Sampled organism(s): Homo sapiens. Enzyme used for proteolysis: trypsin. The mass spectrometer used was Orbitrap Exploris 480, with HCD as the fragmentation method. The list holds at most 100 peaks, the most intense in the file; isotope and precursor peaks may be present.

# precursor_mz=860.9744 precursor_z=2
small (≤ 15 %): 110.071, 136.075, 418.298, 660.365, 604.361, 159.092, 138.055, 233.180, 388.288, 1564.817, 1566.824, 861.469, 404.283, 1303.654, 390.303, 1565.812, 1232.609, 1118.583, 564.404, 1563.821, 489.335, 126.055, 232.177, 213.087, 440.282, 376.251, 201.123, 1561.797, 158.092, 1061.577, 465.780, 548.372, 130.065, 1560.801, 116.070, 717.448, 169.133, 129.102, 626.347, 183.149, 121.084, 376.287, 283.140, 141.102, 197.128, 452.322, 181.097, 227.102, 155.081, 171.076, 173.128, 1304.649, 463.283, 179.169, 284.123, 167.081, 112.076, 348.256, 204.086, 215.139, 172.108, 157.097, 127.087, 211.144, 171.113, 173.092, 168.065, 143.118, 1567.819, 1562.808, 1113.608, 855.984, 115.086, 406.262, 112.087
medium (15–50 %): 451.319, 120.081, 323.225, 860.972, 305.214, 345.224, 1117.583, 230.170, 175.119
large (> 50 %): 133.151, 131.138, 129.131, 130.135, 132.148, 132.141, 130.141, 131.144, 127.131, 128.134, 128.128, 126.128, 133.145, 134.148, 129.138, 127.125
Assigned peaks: 175.119 = y1 | 345.224 = y3 | 660.365 = y6 | 1117.583 = y10 | 1232.609 = y11 | 1303.654 = y12 | 418.298 = b1 | 489.335 = b2 | 604.361 = b3 | 717.448 = b4 | 1061.577 = b7 | 158.092 = y1-NH3 | 390.303 = a1 | 860.972 = parent^2 | 112.087 = imm R-NH3 | 305.214 = whole tag | 126.128 = reporter ion | 127.125 = reporter ion | 127.131 = reporter ion | 128.128 = reporter ion | 128.134 = reporter ion | 129.131 = reporter ion | 129.138 = reporter ion | 130.135 = reporter ion | 130.141 = reporter ion | 131.138 = reporter ion | 131.144 = reporter ion | 132.141 = reporter ion | 132.148 = reporter ion | 133.145 = reporter ion | 133.151 = reporter ion | 134.148 = reporter ion | 861.469 = parent^2 iso1 | 1118.583 = y10 iso1 | 1304.649 = y12 iso1
Peptide candidates:
1. [+304.2071]-IAN[+0.9840]LQTDLSDGLR (confidence 0.99)
PTMs: a TMTpro tag on the N-terminus and deamidation on N3
Chemical formula: C67[13C]7H126N18[15N]2O26
Calculated monoisotopic mass: 1719.9328 Da
Mass error: +0.9 ppm
Share of listed intensity explained: 82%
Bond coverage: 7 of 12
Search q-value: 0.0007
Protein's organism: Homo sapiens
Neutral mass: 1719.934 Da
Residues whose order the peaks leave open: Q5-D7, L8-D10, G11-L12